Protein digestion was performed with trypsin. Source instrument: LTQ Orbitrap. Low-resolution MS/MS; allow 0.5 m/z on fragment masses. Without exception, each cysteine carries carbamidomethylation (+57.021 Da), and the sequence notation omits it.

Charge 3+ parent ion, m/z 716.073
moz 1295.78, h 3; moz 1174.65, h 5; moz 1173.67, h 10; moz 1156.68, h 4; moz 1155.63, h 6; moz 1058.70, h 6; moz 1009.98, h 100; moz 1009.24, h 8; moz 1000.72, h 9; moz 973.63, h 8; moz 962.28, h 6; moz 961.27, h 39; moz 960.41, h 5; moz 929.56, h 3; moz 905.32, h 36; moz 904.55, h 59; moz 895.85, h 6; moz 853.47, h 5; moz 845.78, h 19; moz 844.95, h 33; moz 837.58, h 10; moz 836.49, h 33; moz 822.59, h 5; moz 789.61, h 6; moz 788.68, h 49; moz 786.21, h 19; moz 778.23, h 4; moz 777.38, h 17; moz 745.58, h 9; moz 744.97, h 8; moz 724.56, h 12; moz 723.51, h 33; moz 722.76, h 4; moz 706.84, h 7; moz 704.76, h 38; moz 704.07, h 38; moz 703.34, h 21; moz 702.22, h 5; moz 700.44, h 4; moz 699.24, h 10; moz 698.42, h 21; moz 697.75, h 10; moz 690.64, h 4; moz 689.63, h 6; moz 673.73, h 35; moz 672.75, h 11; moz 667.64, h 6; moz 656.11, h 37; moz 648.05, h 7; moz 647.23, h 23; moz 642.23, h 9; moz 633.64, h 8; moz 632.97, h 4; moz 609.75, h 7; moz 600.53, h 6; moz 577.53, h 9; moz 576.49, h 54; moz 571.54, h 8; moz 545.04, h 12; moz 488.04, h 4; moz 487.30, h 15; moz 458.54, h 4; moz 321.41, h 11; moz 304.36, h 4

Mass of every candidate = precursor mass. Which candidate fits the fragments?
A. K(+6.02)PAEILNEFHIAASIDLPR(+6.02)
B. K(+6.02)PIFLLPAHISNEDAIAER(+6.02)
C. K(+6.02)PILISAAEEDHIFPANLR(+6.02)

Answer: C
Matches (b and y ions) = 5 for A, 0 for B and 18 for C.

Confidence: 0.99
Annotation: b4 458.54; y8^2 487.30; y9^2 545.04; b5 571.54; y5 576.49; y5+i 577.53; y10-H2O^2 600.53; b12^2 656.11; y11^2 673.73; b13-H2O^2 703.34; y6 723.51; y6+i 724.56; y13^2 744.97; b14-H2O^2 or b14-NH3^2 777.38; b14^2 786.21; y14^2 788.68; y7 836.49; y7+i 837.58; y15^2 844.95; b9 929.56; y8 973.63; b10 1058.70; b11-H2O 1155.63; b11 1173.67; b11+i 1174.65